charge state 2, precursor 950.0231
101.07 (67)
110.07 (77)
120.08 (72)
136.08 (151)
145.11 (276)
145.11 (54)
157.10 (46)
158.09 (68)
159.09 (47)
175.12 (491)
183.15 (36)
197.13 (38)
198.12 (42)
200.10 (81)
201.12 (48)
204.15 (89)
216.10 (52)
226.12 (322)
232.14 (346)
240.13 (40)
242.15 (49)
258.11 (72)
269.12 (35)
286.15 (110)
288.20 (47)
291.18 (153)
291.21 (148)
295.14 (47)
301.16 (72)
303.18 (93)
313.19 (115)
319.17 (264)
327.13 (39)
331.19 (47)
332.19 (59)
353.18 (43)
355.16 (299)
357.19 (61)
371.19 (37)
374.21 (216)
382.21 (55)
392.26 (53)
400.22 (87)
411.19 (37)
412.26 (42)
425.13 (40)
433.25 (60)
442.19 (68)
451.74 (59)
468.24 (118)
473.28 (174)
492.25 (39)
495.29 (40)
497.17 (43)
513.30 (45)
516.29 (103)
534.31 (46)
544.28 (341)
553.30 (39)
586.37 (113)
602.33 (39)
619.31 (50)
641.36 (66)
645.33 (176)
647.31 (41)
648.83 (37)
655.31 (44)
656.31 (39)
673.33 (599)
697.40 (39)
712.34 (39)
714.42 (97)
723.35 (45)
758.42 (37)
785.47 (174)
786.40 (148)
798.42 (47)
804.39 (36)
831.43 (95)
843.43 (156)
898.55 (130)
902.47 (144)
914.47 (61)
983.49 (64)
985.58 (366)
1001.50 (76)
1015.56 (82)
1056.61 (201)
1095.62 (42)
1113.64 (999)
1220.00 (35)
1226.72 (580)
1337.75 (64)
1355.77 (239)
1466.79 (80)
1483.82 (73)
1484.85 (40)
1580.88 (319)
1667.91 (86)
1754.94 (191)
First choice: [iTRAQ4plex]-SSPQELGASLAQLVAQR
Confidence in the match: 0.99
Modifications: an iTRAQ 4-plex tag on the N-terminus
Formula: C78[13C]3H139N24[15N]O27
Calculated mass: 1898.0343 Da
Precursor error: -1.4 ppm
Measured neutral mass: 1898.032 Da
Termini: one end was not made by the enzyme
What each peak is: immonium Q at 101.07, whole tag at 145.11, y1-17 at 158.09, y1 at 175.12, PQ-28 internal at 198.12, AQ internal at 200.10, SL internal at 201.12, a1 at 204.15, GAS internal at 216.10, PQ internal at 226.12, b1 at 232.14, QL internal at 242.15, QE internal at 258.11, y2-17 at 286.15, a2 at 291.18, b2-18 at 301.16, y2 at 303.18, LAQ internal at 313.19, b2 at 319.17, QEL-18 internal at 353.18, PQE internal at 355.16, y3-17 at 357.19, QEL internal at 371.19, y3 at 374.21, SLAQ internal at 400.22, AQLV internal at 412.26, SPQE internal at 442.19, PQEL internal at 468.24, y4 at 473.28, a4 at 516.29, b4 at 544.28, y5 at 586.37, a5 at 645.33, b5-18 at 655.31, b5-17 at 656.31, b5 at 673.33, y6-17 at 697.40, y6 at 714.42, a6 at 758.42, y7 at 785.47, b6 at 786.40, b7 at 843.43, y8 at 898.55, b8 at 914.47, b9-18 at 983.49, y9 at 985.58, b9 at 1001.50, y10 at 1056.61, y11-18 at 1095.62, y11 at 1113.64, y12 at 1226.72, y13-18 at 1337.75, y13 at 1355.77, y14-17 at 1466.79, y14 at 1483.82, y15 at 1580.88, y16 at 1667.91

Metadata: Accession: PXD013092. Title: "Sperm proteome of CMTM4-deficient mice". The sample under study is from Mus musculus. Sample details: material: sperm; itraq mix: Cmtm4 knockout and wild type. The sample was digested using trypsin. Which instrument? Q Exactive.